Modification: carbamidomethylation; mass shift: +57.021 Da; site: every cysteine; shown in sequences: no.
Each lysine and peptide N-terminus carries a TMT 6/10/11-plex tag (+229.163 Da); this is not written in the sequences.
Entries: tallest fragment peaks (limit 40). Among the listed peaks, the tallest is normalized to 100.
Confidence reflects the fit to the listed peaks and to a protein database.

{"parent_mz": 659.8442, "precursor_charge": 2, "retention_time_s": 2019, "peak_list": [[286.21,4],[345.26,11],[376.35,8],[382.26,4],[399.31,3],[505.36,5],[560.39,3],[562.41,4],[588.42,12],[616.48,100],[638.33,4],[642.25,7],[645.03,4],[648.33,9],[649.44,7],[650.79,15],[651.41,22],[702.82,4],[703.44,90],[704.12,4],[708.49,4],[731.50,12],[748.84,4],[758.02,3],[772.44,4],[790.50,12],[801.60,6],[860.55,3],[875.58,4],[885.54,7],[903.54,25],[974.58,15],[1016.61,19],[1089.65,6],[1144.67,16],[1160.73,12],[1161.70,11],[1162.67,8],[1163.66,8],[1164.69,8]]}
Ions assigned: y2-NH3+ = 286.21; b1+ = 345.26; y3-NH3+ = 399.31; a3+ = 560.39; b3+ = 588.42; y5+ = 616.48; parent-H2O++ = 650.79; b4+ = 703.44; y6+ = 731.50; b5-H2O+ = 772.44; b5+ = 790.50; y7+ = 860.55; a6+ = 875.58; b6-H2O+ = 885.54; b6+ = 903.54; y8+ = 974.58; b7+ = 1016.61; b8+ = 1144.67
Best match: DNEDSILQR
Estimated confidence: secure
Lower-ranked matches: nothing close
PTMs: only the fixed ones | Cleavages seen: 8 of 8

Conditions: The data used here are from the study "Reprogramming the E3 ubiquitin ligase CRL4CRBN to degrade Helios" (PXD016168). Material from Homo sapiens was analysed. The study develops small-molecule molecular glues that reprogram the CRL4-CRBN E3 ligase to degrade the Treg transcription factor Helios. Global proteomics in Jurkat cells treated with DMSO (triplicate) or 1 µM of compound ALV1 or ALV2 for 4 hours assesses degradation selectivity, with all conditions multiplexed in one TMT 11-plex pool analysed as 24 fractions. Recorded for this sample: run type: fraction series; strain: Jurkat; material: cells; health: T-cell acute lymphoblastic leukemia cell line; time: 4 hours; tmt channels: vehicle (DMSO) x3, ALV1 1 µM, ALV2 1 µM; fraction: 21. The protease used was trypsin. MS/MS on Orbitrap Fusion Lumos, fragmentation by CID. Low-resolution MS/MS; allow 0.5 m/z on fragment masses.